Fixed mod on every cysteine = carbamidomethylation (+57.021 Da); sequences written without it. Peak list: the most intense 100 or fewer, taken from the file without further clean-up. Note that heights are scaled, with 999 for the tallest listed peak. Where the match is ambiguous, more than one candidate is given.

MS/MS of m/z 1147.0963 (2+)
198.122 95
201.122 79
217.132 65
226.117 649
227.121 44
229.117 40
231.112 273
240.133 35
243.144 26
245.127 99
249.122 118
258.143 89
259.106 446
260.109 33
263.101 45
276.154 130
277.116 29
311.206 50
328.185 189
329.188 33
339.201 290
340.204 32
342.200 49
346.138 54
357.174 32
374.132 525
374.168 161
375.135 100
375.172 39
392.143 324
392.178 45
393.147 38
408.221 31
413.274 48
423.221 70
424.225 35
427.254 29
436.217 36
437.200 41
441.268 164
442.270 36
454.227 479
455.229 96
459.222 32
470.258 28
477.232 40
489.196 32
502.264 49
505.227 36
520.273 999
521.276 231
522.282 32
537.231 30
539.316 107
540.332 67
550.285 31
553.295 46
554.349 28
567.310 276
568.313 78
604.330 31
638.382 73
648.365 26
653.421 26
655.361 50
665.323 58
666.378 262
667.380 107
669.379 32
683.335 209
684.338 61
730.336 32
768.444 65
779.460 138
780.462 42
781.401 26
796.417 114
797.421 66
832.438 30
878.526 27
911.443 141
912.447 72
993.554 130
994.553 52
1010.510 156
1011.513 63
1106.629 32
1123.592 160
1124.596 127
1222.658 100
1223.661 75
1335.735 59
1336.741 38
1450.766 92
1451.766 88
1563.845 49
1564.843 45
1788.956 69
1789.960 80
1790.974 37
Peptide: EFDIPQIDLVIVDLYPFEK - 0.99
Modified residues: none
Calculated monoisotopic mass: 2292.1930 Da
Share of listed intensity explained: 84%
Backbone bonds with an ion: 15 of 18
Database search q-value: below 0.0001
Measured neutral mass: 2292.178 Da
Fragment ions:
* 276.154 = y2
* 423.221 = y3
* 520.273 = y4
* 683.335 = y5
* 796.417 = y6
* 911.443 = y7
* 1010.510 = y8
* 1123.592 = y9
* 1222.658 = y10
* 1335.735 = y11
* 1450.766 = y12
* 1563.845 = y13
* 1788.956 = y15
* 277.116 = b2
* 392.143 = b3
* 505.227 = b4
* 730.336 = b6
* 258.143 = y2-18
* 502.264 = y4-18
* 665.323 = y5-18
* 553.295 = y9-18^2
* 259.106 = b2-18
* 374.132 = b3-18
* 249.122 = a2
* 477.232 = a4
* 198.122 = int(PQ-28)
* 201.122 = int(DI-28)
* 217.132 = int(PF-28)
* 226.117 = int(PQ)
* 229.117 = int(DI)
* 245.127 = int(PF)
* 263.101 = int(FD)
* 328.185 = int(DLV)
* 339.201 = int(IPQ)
* 342.200 = int(IDL)
* 357.174 = int(QID)
* 374.168 = int(PFE)
* 392.178 = int(DLY)
* 427.254 = int(VIVD)
* 441.268 = int(IDLV)
* 454.227 = int(DIPQ)
* 470.258 = int(QIDL)
* 537.231 = int(YPFE)
* 567.310 = int(PQIDL)
* 666.378 = int(PQIDLV)
* 227.121 = int(PQ) iso1
* 260.109 = b2-18 iso1
* 329.188 = int(DLV) iso1
* 340.204 = int(IPQ) iso1
* 375.135 = b3-18 iso1
* 375.172 = int(PFE) iso1
* 393.147 = b3 iso1
* 424.225 = y3 iso1
* 442.270 = int(IDLV) iso1
* 455.229 = int(DIPQ) iso1
* 521.276 = y4 iso1
* 522.282 = y4 iso2
* 568.313 = int(PQIDL) iso1
* 667.380 = int(PQIDLV) iso1
* 684.338 = y5 iso1
* 797.421 = y6 iso1
* 912.447 = y7 iso1
* 1011.513 = y8 iso1
* 1124.596 = y9 iso1
* 1223.661 = y10 iso1
* 1336.741 = y11 iso1
* 1451.766 = y12 iso1
* 1564.843 = y13 iso1
* 1789.960 = y15 iso1
* 1790.974 = y15 iso2

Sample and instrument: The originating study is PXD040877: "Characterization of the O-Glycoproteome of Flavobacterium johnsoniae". The specimen is from Flavobacterium johnsoniae UW101. Recorded for this sample: strain: UW101; material: soluble fraction; extract: SDS-PAGE gel bands, trypsin digest. Proteins were subjected to digestion with trypsin. Analysis was carried out on Orbitrap Fusion Lumos.